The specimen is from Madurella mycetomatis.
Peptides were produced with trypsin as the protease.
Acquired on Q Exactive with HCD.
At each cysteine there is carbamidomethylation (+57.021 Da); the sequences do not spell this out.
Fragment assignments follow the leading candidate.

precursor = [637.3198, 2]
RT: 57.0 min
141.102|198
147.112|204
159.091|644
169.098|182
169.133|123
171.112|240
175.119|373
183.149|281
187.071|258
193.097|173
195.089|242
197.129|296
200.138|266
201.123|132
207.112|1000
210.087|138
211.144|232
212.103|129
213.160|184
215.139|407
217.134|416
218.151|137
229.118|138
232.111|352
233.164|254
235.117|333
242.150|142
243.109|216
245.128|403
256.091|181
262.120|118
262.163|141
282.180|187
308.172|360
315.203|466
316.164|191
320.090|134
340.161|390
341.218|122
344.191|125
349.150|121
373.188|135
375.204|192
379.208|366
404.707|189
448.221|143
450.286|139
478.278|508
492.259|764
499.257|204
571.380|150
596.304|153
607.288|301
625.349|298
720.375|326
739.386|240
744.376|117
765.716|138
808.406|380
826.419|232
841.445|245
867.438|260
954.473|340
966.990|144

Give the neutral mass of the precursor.
The value is 1272.625 Da, the product of (m/z − 1.00728) and 2.

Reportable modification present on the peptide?
No.

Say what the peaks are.
y2-NH3 = 187.07; b2 = 195.09; b3 = 308.17; b4 = 379.21; b8-H2O^2 = 404.71; y4 = 448.22; b5 = 478.28; b6 = 625.35; b7 = 739.39; b8-H2O = 808.41; b8 = 826.42

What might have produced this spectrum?
  HGIAVFNSPFAN, 99%

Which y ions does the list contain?
y4.